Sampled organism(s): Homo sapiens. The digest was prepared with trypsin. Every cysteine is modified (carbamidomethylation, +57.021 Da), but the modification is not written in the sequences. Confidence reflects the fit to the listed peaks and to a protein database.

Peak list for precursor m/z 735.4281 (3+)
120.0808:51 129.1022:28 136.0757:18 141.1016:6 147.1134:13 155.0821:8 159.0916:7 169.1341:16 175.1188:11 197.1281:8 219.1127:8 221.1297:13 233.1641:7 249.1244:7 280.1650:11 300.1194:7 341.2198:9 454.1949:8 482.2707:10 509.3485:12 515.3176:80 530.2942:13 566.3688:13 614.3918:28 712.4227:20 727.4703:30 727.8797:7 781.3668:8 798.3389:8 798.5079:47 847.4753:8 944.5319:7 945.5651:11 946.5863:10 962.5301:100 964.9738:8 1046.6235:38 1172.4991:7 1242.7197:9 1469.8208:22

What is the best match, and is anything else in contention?
KGPLIGPPSDPVTFAIVPTGIK - 99%

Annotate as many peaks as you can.
120.0808 (immonium F), 129.1022 (y1-H2O), 147.1134 (y1), 155.0821 (int. GP), 169.1341 (int. PV-CO), 197.1281 (int. PV), 219.1127 (int. FA), 221.1297 (int. TF-CO), 249.1244 (int. TF), 300.1194 (int. PSD), 509.3485 (b5), 515.3176 (y5), 530.2942 (b11(2+)), 566.3688 (b6), 614.3918 (y6), 727.4703 (y7), 798.5079 (y8), 944.5319 (b19(2+)), 962.5301 (b10), 1046.6235 (y10)

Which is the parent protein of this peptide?
Receptor-type tyrosine-protein phosphatase O (PTPRO, Q16827), residues 513 to 534.

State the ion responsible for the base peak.
m/z 962.5301, ion b10, the first 10 residues (KGPLIGPPSD), charge 1+.

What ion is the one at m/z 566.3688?
m/z 566.3688, ion b6, the first 6 residues (KGPLIG), charge 1+.